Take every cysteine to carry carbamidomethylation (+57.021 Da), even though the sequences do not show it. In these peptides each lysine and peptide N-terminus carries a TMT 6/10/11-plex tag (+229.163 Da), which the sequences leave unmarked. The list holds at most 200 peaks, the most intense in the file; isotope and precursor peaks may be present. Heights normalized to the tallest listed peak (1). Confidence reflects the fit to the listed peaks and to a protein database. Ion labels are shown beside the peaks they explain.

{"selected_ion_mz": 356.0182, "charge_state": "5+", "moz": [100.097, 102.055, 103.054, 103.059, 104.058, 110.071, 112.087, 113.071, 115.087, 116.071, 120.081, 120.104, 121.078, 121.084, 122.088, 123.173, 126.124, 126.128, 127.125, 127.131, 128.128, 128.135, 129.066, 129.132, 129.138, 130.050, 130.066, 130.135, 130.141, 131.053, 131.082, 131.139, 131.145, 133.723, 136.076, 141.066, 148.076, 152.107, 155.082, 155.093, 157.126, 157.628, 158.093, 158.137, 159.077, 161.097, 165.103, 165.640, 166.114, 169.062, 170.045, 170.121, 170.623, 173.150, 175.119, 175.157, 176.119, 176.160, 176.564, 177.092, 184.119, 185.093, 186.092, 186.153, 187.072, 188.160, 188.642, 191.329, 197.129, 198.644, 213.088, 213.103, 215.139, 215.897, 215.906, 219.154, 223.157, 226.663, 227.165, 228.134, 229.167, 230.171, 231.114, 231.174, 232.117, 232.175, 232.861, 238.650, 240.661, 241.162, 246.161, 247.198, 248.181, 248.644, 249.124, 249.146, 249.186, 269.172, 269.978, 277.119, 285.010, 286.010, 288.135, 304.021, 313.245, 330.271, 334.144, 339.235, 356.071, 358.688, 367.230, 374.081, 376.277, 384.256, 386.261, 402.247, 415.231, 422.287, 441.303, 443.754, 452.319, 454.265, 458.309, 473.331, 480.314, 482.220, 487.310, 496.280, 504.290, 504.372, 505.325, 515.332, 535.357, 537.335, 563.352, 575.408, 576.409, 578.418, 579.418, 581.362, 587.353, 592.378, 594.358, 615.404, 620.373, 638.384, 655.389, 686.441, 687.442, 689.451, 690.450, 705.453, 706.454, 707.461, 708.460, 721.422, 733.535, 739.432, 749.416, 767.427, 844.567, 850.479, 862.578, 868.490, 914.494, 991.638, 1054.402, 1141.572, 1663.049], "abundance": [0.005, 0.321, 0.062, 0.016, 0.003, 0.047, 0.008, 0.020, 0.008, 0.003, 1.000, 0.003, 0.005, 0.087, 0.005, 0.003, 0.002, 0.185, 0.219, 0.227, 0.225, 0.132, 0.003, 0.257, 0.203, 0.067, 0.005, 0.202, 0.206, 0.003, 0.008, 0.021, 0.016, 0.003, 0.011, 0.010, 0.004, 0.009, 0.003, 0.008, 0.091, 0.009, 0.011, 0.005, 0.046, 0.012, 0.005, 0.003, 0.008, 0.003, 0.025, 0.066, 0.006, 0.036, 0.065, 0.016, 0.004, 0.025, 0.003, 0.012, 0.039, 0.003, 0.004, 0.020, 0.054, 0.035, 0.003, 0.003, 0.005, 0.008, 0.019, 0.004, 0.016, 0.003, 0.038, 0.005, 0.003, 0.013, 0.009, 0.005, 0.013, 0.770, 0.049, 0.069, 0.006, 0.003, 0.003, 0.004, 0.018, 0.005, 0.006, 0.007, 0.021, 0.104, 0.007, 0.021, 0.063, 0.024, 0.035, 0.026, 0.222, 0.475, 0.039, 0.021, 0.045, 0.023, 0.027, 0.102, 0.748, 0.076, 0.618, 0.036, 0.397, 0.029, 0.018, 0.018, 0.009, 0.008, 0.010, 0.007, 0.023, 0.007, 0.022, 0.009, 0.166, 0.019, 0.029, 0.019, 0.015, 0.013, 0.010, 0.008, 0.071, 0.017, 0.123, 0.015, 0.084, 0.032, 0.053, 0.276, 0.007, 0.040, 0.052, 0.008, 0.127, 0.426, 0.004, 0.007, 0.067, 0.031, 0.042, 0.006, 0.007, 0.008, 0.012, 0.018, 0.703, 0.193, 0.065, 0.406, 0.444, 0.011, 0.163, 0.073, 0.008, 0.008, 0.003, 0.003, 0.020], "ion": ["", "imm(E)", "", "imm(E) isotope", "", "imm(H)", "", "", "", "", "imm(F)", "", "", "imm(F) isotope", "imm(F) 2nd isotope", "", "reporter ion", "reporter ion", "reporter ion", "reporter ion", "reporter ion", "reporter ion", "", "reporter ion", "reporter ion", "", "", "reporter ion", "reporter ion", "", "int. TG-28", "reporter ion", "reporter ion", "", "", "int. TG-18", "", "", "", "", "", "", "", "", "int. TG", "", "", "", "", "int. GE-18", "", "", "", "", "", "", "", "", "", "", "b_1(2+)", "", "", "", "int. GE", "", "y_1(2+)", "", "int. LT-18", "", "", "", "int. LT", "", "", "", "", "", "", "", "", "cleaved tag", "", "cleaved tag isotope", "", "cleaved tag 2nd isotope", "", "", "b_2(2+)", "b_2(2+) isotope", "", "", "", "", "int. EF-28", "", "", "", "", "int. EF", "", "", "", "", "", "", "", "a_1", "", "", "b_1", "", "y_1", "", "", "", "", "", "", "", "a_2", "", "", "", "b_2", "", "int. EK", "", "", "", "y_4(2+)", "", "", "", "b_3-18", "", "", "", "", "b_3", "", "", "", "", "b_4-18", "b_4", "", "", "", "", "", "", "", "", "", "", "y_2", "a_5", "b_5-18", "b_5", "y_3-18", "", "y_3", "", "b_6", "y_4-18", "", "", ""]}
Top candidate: HLTGEFEKK (99%)
Mods: only the fixed ones
Theoretical neutral mass: 1775.0550 Da
Precursor error: -0.2 ppm
Intensity explained: 70%
Backbone bonds with an ion: 8 of 8
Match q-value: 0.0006
From protein: GTP-binding nuclear protein Ran (RAN, P62826)
Precursor neutral mass: 1775.055 Da

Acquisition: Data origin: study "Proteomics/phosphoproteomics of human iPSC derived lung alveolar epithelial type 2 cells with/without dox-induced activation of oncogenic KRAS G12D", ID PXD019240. Sample: Homo sapiens. The sample: strain: iPSC line with NKX2-1 GFP and SFTPC tdTomato reporters; material: iPSC-derived alveolar epithelial type 2 cells; genotype: doxycycline-inducible KRAS G12D in AAVS1; extract: whole proteome; tmt mix: doxycycline vs vehicle. Proteolytic enzyme: trypsin. These spectra were measured on Q Exactive HF-X. The peak lists were processed by MaxQuant, which moves fragments of known charge to their 1+ m/z.